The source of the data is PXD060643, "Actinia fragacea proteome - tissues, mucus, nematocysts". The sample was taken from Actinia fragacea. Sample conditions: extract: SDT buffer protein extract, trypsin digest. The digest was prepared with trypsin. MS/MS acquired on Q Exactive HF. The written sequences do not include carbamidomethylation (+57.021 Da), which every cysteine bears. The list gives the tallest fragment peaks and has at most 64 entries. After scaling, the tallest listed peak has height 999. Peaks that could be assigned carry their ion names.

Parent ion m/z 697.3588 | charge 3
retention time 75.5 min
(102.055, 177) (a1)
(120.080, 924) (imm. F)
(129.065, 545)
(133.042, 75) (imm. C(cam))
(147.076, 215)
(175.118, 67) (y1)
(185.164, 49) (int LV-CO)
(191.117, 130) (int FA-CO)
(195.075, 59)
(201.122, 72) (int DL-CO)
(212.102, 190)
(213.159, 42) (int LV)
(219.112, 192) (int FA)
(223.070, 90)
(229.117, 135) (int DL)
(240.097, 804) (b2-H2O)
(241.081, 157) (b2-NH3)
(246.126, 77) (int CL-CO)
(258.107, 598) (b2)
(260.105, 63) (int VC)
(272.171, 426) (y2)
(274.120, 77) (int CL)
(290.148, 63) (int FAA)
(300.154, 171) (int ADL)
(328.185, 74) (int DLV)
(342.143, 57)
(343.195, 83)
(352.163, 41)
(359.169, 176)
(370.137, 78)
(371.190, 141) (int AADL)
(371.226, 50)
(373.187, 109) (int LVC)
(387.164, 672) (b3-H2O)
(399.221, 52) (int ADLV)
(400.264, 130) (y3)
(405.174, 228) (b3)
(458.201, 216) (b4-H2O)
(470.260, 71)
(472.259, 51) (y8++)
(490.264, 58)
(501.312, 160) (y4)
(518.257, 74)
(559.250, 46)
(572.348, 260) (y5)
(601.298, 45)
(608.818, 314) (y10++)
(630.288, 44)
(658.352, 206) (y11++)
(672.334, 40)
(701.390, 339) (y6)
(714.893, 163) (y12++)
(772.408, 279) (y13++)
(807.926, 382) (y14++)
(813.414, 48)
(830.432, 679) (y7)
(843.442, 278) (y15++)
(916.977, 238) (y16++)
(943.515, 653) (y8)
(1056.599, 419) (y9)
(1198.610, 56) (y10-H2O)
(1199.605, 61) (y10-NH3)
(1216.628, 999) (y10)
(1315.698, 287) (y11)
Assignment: EQFAADLVCLLEEATKPR, probability 99%
PTMs: only the fixed ones
Calculated mass: 2089.0514 Da
Explained intensity: 85%
Stretches of unproven order: E1-Q2